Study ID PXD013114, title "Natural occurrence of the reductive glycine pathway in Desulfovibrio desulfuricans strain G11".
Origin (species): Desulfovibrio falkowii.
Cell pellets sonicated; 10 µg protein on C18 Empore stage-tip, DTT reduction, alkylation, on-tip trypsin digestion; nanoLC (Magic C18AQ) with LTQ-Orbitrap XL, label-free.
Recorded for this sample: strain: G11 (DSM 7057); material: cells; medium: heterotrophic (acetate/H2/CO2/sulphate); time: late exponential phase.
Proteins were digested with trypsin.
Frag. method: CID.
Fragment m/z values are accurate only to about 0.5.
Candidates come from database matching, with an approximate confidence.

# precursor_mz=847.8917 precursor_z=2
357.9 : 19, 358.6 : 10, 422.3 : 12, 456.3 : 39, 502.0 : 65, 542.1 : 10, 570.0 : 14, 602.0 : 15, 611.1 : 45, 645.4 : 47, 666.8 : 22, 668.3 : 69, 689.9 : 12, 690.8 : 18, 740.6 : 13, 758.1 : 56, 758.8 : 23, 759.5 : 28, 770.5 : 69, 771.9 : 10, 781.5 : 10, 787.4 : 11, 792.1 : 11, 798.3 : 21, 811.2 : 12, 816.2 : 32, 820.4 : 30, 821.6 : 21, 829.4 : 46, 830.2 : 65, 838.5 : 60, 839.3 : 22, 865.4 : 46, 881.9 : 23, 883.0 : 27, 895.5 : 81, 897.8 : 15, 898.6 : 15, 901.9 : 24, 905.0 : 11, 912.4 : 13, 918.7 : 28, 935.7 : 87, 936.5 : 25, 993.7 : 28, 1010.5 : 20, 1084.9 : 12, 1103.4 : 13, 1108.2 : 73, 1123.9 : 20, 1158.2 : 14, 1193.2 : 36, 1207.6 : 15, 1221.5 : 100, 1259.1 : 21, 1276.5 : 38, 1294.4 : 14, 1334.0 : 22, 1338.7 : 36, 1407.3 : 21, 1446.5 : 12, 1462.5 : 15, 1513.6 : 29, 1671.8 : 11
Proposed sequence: QIDMVDSGM(ox)SITPER 90%
Mods: oxidation on M9 | Theoretical neutral mass: 1693.7651 Da | Mass error: +2.2 ppm | Explained intensity: 18% | Bonds covered: 5 of 14 | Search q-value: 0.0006 | Source protein: ABC transporter substrate-binding protein (Defa_04420, A0ABQ0E5D5) | Organism: Desulfovibrio falkowii | Observed mass: 1693.769 Da | Order not shown by the fragments: Q1-D3, D6-I11, P13-R15
Fragment matches: {"502.0": "y4", "838.5": "parent-H2O++", "1108.2": "y10", "1193.2": "b11", "1207.6": "y11", "1276.5": "b12-H2O", "1294.4": "b12", "1338.7": "y12"}